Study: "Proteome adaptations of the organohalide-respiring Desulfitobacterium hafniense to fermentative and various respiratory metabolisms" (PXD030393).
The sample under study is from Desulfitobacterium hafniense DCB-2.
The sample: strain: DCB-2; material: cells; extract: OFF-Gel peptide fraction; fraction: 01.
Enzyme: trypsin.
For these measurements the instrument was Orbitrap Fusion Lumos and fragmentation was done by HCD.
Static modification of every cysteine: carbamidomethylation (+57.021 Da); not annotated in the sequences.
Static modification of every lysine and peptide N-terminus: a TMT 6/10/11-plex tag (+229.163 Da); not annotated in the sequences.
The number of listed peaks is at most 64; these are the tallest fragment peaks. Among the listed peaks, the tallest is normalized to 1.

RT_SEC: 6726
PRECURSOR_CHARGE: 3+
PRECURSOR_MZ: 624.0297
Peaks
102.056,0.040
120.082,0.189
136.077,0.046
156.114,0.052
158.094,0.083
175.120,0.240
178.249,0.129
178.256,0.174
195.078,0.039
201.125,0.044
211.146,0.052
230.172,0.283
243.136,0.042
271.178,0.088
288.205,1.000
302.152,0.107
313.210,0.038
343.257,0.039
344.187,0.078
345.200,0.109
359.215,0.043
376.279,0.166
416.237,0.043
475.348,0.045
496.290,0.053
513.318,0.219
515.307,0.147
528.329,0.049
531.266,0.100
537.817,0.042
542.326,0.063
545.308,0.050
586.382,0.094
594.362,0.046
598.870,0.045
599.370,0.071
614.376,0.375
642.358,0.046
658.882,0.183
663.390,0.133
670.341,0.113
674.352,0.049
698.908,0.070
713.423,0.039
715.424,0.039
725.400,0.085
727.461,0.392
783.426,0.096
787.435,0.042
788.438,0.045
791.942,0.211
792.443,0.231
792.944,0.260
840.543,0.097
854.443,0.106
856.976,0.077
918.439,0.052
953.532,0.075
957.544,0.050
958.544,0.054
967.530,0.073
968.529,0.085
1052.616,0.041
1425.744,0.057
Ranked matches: {"DADRIIGLLEAADLR": 0.99}
PTMs: only the fixed ones | Calculated monoisotopic mass: 1869.0523 Da | Error: +8.0 ppm | Matched intensity: 50% | Cleavages seen: 11 of 14 | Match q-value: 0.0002 | Observed mass: 1869.067 Da | Residues whose order the peaks leave open: G7-L8, A12-D13
Assignments: 288.205 is y2, 230.172 is whole tag, 792.944 is b13++ 2nd isotope, 175.120 is y1, 792.443 is b13++ isotope, 791.942 is b13++, 663.390 is b10++, 670.341 is b4-NH3, 345.200 is b1, 531.266 is b3, 783.426 is b5-NH3, 271.178 is y2-NH3, 158.094 is y1-NH3, 344.187 is b4++, 953.532 is b7-NH3, 698.908 is b11++, 542.326 is b8++, 958.544 is y9 isotope, 545.308 is y5, 957.544 is y9, 674.352 is y6, 598.870 is b9++, 416.237 is b2, 787.435 is y7, 1052.616 is y10-H2O, 102.056 is immonium E